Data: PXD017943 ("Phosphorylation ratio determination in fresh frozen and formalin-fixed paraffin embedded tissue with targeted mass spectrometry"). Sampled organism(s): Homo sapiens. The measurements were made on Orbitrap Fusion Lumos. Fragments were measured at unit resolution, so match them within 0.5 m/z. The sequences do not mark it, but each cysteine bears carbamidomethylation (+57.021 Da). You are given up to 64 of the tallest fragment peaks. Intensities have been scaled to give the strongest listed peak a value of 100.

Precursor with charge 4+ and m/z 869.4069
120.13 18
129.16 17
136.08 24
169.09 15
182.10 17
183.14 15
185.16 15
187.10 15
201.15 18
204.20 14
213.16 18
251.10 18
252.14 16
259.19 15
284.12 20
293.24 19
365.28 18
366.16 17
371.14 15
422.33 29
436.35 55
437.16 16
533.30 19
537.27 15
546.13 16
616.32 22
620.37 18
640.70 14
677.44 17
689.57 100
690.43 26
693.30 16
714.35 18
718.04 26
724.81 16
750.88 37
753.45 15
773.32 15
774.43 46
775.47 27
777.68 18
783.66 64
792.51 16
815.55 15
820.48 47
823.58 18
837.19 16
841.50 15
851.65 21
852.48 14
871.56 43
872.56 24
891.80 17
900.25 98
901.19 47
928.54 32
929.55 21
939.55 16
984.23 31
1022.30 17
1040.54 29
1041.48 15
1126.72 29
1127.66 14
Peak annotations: nothing assigned
Candidates: unknown